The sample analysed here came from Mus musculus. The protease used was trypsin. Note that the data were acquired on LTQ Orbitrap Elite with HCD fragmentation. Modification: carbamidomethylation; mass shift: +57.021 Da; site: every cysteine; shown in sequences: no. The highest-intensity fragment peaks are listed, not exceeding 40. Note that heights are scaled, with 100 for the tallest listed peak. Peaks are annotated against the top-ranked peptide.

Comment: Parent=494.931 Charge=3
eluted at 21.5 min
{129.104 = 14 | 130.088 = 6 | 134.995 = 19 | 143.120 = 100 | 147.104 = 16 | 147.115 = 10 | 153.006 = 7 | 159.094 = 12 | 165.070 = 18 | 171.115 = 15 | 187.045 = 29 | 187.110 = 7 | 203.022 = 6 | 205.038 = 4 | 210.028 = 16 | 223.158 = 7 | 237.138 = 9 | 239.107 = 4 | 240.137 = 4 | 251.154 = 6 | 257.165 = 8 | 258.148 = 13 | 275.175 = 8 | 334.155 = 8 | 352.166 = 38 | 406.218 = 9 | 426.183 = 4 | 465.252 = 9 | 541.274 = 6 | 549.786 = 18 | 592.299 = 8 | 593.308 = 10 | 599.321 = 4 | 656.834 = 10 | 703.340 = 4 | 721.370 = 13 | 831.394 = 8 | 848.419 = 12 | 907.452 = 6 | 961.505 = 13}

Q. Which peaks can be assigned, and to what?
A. 129.104 y(1)-H2O; 130.088 y(1)-NH3; 143.120 a(2); 147.115 y(1); 159.094 immonium W; 171.115 b(2); 223.158 int HI-CO; 237.138 int VH; 251.154 int HI; 257.165 y(2)-H2O; 258.148 a(3); 275.175 y(2); 352.166 y(5)-NH3(2+); 406.218 y(3); 465.252 int LDVH; 541.274 y(8)-NH3(2+); 549.786 y(8)(2+); 592.299 y(4); 599.321 y(9)(2+); 656.834 y(10)(2+); 703.340 y(5)-NH3; 831.394 y(6)-NH3; 848.419 y(6); 961.505 y(7)

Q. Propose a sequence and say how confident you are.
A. GLDVHIQQWMQK
Posterior probability: 0.90

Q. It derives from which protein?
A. RIKEN cDNA 4930407I10 gene (4930407I10Rik, D3Z5T8), residues 101 to 112.

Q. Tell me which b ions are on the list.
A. b2.